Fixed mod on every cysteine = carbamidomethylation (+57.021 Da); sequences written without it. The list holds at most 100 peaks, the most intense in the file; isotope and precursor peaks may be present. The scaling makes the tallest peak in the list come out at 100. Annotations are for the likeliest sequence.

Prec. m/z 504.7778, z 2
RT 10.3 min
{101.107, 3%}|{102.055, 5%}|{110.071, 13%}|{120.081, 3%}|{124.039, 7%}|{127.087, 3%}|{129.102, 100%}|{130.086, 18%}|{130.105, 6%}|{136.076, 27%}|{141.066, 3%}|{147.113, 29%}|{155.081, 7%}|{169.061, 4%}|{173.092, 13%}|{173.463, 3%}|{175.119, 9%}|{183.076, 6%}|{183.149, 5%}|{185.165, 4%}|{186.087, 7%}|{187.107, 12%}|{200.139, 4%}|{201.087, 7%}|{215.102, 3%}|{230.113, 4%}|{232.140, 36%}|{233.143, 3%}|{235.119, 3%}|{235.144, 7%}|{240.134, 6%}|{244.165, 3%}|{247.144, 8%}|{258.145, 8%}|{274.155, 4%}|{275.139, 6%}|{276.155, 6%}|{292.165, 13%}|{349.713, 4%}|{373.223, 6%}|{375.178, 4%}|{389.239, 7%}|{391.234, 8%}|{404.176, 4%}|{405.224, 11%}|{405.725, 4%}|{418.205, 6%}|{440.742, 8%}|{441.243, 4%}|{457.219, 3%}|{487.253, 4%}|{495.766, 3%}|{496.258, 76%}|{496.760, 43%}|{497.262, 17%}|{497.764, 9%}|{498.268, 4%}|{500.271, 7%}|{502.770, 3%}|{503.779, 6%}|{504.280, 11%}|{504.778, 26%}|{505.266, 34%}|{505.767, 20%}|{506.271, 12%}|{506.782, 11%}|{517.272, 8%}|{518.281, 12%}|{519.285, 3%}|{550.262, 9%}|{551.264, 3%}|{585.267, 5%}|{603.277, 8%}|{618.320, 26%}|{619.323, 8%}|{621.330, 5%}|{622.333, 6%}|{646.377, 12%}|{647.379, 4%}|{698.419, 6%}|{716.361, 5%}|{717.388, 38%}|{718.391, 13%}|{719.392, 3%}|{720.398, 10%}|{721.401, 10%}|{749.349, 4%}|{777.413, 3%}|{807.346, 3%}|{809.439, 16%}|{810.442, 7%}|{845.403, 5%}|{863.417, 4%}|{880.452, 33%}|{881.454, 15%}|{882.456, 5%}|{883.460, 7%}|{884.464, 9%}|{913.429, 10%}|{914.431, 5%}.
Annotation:
mz,ion
496.258,precursor-NH3^2
496.760,precursor-NH3^2 M+1
717.388,y7
232.140,y2
880.452,y8
136.076,Y immonium
504.778,precursor^2
618.320,y6
497.262,precursor-NH3^2 M+2
881.454,y8 M+1
292.165,b2
718.391,y7 M+1
497.764,precursor-NH3^2 M+3
175.119,y1
619.323,y6 M+1
517.272,y5
391.234,b3
418.205,y4
373.223,b3-H2O
275.139,b2-NH3
882.456,y8 M+2
274.155,b2-H2O
863.417,y8-NH3
719.392,y7 M+2
777.413,b7
101.107,a1
233.143,y2 M+1
Interpretation: KYVTVADGR - 0.99
Molecular formula: C44H73N13O14
Precursor error: +1.0 ppm
Intensity explained: 41%
Bonds covered: 7 of 8
Measured neutral mass: 1007.541 Da
Residues the ladder does not order: A6-D7

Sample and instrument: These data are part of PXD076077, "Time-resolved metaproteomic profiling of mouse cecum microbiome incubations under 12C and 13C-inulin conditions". The protease used was trypsin. Mass spectrometer: Orbitrap Fusion. Fragmentation method: HCD.